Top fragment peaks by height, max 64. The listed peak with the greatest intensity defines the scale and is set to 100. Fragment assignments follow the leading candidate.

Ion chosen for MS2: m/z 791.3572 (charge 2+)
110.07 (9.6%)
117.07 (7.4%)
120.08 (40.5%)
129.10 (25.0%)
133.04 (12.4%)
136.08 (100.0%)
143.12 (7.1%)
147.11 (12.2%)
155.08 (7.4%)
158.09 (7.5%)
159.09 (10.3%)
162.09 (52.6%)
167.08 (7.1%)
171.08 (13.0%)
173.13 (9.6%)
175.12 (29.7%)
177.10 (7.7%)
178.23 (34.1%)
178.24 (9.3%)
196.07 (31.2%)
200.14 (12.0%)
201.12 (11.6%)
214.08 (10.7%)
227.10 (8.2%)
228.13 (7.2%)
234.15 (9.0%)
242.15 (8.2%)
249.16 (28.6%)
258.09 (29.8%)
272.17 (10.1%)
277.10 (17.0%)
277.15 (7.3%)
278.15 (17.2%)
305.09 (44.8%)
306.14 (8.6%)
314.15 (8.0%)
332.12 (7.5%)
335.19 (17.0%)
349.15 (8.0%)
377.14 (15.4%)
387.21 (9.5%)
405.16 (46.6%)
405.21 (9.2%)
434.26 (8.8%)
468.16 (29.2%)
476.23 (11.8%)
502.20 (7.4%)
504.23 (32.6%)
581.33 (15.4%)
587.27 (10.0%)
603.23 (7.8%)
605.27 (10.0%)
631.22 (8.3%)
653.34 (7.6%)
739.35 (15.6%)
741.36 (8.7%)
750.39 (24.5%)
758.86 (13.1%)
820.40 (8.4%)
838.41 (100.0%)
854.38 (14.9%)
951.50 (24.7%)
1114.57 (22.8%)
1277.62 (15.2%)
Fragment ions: 147.11: y_1 +K; 234.15: y_2 +S; 335.19: y_3 +T; 434.26: y_4 +V; 581.33: y_5 +F; 741.36: y_6 +C(+57.02); 838.41: y_7 +P; 951.50: y_8 +L; 1114.57: y_9 +Y; 1277.62: y_10 +Y; 305.09: b_2 +(+57.02)-SC(+57.02); 468.16: b_3 +Y; 631.22: b_4 +Y; 129.10: y_1-H2O; 820.40: y_7-H2O; 117.07: a_1; 277.10: a_2; 603.23: a_4; 173.13: int. VT-CO; 201.12: int. VT; 249.16: int. YL-CO; 258.09: int. PC(+57.02); 277.15: int. YL; 405.16: int. PC(+57.02)F; 504.23: int. PC(+57.02)FV; 605.27: int. PC(+57.02)FVT; 120.08: immonium F; 133.04: immonium C(cam); 136.08: immonium Y
Likeliest peptide: (+57.02)-SC(+57.02)YYLPC(+57.02)FVTSK - probable, 85%
Monoisotopic mass: 1580.7003 Da

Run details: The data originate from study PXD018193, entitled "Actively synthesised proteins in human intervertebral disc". The sample is from Homo sapiens. Disc explants cultured 7 days in hypoxia with Arg6/Lys4 SILAC medium; pulverised, GuHCl extraction, ethanol precipitation, TCEP/iodoacetamide, Trypsin/LysC digestion; nanoLC C18 50 cm, Orbitrap Fusion Lumos positive DDA HCD. The sample: material: nucleus pulposus; treatment: ex vivo explant culture with heavy arginine and lysine in hypoxia (1% oxygen); time: 7 days; medium: arginine- and lysine-free alpha-MEM with 10% dialysed FBS, Arg6 and Lys4. The enzyme used for digestion was trypsin. MS instrument: Orbitrap Fusion Lumos | fragmentation: HCD.